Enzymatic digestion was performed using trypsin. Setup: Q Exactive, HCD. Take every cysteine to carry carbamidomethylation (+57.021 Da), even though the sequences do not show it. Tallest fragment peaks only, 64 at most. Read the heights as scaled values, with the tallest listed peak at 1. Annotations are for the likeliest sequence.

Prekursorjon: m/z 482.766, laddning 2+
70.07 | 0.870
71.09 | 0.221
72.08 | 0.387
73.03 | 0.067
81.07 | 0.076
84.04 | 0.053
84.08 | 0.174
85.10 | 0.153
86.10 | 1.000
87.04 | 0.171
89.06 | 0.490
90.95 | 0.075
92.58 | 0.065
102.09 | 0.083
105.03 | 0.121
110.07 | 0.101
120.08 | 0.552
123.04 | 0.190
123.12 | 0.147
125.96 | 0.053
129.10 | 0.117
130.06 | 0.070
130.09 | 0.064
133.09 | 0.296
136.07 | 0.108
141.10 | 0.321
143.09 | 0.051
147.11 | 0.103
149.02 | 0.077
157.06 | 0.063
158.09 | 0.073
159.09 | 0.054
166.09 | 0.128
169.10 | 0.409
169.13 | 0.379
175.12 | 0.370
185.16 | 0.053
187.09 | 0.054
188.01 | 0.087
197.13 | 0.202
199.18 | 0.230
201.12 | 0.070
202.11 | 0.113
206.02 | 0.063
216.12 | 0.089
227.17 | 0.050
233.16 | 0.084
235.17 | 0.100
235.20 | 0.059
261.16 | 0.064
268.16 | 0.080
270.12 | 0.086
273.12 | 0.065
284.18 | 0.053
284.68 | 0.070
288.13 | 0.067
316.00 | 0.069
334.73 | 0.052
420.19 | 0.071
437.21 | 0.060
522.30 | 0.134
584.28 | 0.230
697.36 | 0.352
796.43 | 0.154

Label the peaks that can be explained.
175.12 → y1 +R
437.21 → y3 +FD
584.28 → y4 +F
697.36 → y5 +L
796.43 → y6 +V
169.10 → b2 +AP
268.16 → b3 +V
158.09 → y1-NH3
273.12 → y2-NH3
420.19 → y3-NH3
141.10 → a2
169.13 → int PV-CO
197.13 → int PV
233.16 → int LF-CO
261.16 → int LF
70.07 → P immonium
72.08 → V immonium
86.10 → L/I immonium
120.08 → F immonium

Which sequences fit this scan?
APVLFFDR
Reliability: confident

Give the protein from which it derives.
ATP-binding cassette sub-family C member 4 (ABCC4, O15439), residues 808 to 815.